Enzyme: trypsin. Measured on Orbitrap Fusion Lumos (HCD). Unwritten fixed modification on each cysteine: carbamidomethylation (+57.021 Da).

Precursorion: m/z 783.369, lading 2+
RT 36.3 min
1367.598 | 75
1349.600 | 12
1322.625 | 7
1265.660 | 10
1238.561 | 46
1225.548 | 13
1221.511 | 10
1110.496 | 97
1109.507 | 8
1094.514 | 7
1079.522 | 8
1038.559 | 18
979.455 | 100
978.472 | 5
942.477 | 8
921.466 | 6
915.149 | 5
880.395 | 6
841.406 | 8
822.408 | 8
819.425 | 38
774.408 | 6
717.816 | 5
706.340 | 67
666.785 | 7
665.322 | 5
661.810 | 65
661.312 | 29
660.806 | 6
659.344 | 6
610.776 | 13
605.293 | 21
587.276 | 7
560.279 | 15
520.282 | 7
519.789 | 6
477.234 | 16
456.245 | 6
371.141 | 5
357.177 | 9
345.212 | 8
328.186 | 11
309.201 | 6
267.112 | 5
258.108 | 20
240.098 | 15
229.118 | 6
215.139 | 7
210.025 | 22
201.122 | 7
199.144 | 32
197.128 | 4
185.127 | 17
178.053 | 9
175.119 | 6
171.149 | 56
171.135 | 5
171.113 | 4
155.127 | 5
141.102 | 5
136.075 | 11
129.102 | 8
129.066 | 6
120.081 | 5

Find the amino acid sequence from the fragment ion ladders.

The precursor appears at m/z 783.369 with charge 2+; its neutral mass is 1564.723 Da.

y series, read from the C-terminus, beginning at water plus a proton (19.018):
y1 185.127: +166.109 = R(+10.01)
y3 477.234: +292.107 = a gap consistent with E + Y
y4 605.293: +128.059 = Q
y5 706.340: +101.047 = T
y6 819.425: +113.085 = L/I
y7 979.455: +160.030 = C(+57.02)
y8 1110.496: +131.041 = M
y9 1238.561: +128.065 = Q
y10 1367.598: +129.037 = E
Mass difference, last y ion to MH+: 198.13 = perhaps V + V

The b ladder begins at 1.007 (a proton) and is read from the N-terminus:
b2 199.144: +198.137 = perhaps V + V
b3 328.186: +129.042 = E
b4 456.245: +128.059 = Q

From these steps alone: [198.137 Da]EQMCLTQ[292.107 Da]R[+10.0083]. L stands for leucine or isoleucine, which have the same mass.

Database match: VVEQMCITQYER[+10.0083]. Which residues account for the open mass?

198.137 Da is VV, whose residues add up to 198.137.
292.107 Da is YE, whose residues add up to 292.106.
Its calculated mass is 1564.725 Da, and the precursor gives 1564.723.

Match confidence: 99%
What each peak is:
185.127 y1
477.234 y3
605.293 y4
706.340 y5
819.425 y6
979.455 y7
1110.496 y8
1238.561 y9
1367.598 y10
199.144 b2
328.186 b3
456.245 b4
610.776 y9-H2O(2+)
1349.600 y10-H2O
171.149 a2
197.128 internal-IT-H2O
201.122 internal-VE-CO
215.139 internal-IT
229.118 internal-VE
240.098 internal-EQ-H2O
258.108 internal-EQ
357.177 internal-VEQ
136.075 Imm-Y